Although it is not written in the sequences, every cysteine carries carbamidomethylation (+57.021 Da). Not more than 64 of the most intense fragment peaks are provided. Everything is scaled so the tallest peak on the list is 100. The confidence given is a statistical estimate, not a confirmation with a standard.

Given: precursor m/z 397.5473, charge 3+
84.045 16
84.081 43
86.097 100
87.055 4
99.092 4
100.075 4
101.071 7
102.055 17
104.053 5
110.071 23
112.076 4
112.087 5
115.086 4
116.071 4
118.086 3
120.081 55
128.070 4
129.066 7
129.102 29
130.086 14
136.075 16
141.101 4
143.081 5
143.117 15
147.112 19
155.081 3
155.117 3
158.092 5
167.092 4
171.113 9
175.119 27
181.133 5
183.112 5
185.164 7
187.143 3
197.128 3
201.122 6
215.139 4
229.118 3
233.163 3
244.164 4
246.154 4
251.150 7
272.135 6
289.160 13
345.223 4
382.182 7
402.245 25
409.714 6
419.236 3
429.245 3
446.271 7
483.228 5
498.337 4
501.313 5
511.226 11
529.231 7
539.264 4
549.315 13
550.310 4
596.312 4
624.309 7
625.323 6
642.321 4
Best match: ENRELFINR (0.99)
Mods: none; Calculated mass: 1189.6204 Da; Error: -0.3 ppm; Matched intensity: 48%; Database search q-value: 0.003; Neutral mass: 1189.620 Da
Fragment annotation: [(86.097, "L/I immonium"), (120.081, "F immonium"), (175.119, "y1"), (402.245, "y3"), (102.055, "a1"), (84.045, "E-18 immonium"), (549.315, "y4"), (289.160, "y2"), (511.226, "b4-18"), (382.182, "b3-18"), (529.231, "b4"), (624.309, "b5-18"), (272.135, "y2-17"), (158.092, "y1-17"), (112.087, "R-17 immonium"), (87.055, "N immonium"), (642.321, "b5")]

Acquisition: Protease for the digest: trypsin.